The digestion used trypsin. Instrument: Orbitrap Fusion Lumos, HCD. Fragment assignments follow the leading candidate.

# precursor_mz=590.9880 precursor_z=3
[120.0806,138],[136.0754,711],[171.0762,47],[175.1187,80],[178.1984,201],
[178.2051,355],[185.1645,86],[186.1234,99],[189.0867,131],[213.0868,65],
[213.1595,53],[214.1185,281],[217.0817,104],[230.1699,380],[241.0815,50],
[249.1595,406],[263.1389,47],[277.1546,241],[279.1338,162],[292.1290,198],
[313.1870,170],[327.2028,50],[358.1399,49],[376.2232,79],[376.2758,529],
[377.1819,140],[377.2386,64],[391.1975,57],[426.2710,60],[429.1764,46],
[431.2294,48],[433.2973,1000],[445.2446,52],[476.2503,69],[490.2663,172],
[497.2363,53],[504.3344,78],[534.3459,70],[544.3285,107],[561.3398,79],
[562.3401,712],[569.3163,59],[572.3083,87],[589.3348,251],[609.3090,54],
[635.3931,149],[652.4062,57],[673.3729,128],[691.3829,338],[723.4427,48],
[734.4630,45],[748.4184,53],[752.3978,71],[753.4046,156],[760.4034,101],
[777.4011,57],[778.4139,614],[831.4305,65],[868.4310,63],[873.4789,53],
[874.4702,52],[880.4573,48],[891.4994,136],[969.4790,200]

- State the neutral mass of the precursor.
  Mass (neutral) 1769.942 Da, computed as (m/z − 1.00728) × 3.

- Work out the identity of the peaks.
  y2	433.2973
y3	562.3401
immonium Y	136.0754
y5	778.4139
y1	376.2758
a2	249.1595
cleaved tag	230.1699
y4	691.3829
VN internal	214.1185
b5	589.3348
b2	277.1546
YQ internal	292.1290
b4	490.2663
VNV internal	313.1870
NVY internal	377.1819
y6	891.4994
SE-CO internal	189.0867
y4-H2O	673.3729
y3-H2O	544.3285
SE internal	217.0817
y5-H2O	760.4034
VN-CO internal	186.1234
b5-NH3	572.3083
IV-CO internal	185.1645
b3	376.2232
a5	561.3398
b6	752.3978
VNVY internal	476.2503
IVNV internal	426.2710
VYQ internal	391.1975
IV internal	213.1595
y6-NH3	874.4702
IVN internal	327.2028
b7	880.4573
VY internal	263.1389

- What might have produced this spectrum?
  YIVNVYQISEEGK[+229.1629]
Assignment confidence: 0.99

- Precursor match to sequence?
  Taking 590.9874 as the calculated m/z, the error equals +1.1 ppm.

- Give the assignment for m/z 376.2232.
  m/z 376.2232 is b3: the first 3 residues (YIV), charge 1+.

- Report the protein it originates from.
  Fibronectin (Fn1, P11276), residues 785 to 797.